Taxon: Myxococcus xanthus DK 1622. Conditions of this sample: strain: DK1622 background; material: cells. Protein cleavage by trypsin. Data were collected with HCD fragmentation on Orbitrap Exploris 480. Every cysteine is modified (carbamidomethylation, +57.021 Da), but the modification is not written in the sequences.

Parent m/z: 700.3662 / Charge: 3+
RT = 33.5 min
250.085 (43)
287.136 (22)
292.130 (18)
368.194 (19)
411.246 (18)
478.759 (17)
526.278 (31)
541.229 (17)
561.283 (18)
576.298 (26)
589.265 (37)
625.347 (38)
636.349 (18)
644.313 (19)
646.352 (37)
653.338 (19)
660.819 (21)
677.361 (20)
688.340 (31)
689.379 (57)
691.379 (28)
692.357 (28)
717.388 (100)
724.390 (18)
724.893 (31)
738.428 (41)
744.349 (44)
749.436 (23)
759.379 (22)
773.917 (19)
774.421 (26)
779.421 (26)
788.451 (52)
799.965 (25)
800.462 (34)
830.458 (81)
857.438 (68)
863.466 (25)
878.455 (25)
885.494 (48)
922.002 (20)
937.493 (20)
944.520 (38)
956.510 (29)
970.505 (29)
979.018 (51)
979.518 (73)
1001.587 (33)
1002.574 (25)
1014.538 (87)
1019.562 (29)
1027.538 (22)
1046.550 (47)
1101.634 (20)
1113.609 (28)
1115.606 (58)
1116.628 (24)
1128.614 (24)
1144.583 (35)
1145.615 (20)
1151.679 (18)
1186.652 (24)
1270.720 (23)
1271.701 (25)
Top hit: AAN[Deamidated]GGETVQGLVNVVLDKEGK
Conf.: 70%
Alternatives: none close
Assignments: 576.298 is y5 | 689.379 is y6 | 788.451 is y7 | 1270.720 is y12 | 749.436 is y14^2+ | 799.965 is y15^2+ | 979.018 is y19^2+ | 1014.538 is y20^2+ | 691.379 is y13-NH3^2+ | 970.505 is y19-NH3^2+ | 800.462 is y15^2+ isotope | 979.518 is y19^2+ isotope